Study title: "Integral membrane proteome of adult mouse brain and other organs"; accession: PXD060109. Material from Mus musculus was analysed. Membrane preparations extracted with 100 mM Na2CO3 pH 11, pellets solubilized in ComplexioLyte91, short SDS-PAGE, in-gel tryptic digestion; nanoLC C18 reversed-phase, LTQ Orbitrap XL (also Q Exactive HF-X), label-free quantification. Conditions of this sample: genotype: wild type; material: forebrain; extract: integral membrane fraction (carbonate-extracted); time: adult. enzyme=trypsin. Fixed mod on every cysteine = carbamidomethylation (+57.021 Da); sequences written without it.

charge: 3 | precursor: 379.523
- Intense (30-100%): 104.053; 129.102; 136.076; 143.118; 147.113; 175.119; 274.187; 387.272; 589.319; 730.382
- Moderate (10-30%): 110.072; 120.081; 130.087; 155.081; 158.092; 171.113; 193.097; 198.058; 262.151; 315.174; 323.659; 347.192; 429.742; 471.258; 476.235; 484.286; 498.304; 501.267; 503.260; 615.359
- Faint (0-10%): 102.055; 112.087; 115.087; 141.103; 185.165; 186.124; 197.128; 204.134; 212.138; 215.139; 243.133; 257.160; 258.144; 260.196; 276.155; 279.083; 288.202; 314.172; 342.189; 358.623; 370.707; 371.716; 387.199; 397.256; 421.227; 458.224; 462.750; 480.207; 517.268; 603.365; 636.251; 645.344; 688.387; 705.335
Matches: {"MM(ox)KDNNLVR": "moderate, 80%", "M(ox)MKDNNLVR": "very weak, 15%"}
These differ only in where the modification sits.
Measured neutral mass: 1135.547 Da
Peak labels under the best match:
  175.119 y1
  274.187 y2
  387.272 y3
  615.359 y5
  730.382 y6
  429.742 y7++
  503.260 y8++
  279.083 b2
  636.251 b5
  158.092 y1-NH3
  257.160 y2-NH3
  484.286 y4-NH3
  421.227 y7-NH3++
  471.258 y8-CH4SO++
  104.053 Imm-M
  112.087 Imm-R-NH3
Another precursor seems to contribute: AVIEAEK [z=2] - y1 147.113, b2 171.113, y2 276.155, y3 347.192, y4 476.235, y5 589.319, y6 688.387